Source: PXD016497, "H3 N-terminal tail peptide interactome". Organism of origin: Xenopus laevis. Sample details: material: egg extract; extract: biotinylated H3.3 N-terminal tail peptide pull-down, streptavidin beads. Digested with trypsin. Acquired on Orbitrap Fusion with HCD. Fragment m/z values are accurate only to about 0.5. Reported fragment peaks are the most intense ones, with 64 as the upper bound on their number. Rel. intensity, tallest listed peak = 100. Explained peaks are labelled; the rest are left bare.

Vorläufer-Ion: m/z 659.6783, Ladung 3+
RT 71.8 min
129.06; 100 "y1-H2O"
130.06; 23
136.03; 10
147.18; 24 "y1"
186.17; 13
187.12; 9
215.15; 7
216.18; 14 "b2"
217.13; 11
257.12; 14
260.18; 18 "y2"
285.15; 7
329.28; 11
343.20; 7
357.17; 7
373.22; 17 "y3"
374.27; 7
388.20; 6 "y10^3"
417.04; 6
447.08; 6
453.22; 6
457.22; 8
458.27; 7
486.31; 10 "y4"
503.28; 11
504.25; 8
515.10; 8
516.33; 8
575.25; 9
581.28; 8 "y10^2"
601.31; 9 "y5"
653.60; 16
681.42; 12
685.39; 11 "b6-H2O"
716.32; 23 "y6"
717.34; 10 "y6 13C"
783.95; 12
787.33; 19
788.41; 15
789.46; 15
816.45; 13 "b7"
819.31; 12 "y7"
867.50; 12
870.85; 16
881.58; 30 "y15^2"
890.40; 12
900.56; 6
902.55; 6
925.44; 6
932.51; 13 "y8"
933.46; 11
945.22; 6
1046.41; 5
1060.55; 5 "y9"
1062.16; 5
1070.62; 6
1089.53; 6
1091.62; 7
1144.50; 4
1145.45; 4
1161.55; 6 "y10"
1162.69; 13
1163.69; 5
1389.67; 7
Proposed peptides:
1. SKENDELTKICDDLILK: secure
Molecular formula: C84H145N21O31S
Theoretical neutral mass: 1976.0136 Da
Explained intensity: 44%
Bond coverage: 11 of 16
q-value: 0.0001
Measured neutral mass: 1976.013 Da
Order not fixed by the main ion series: S1-K2, E3-L7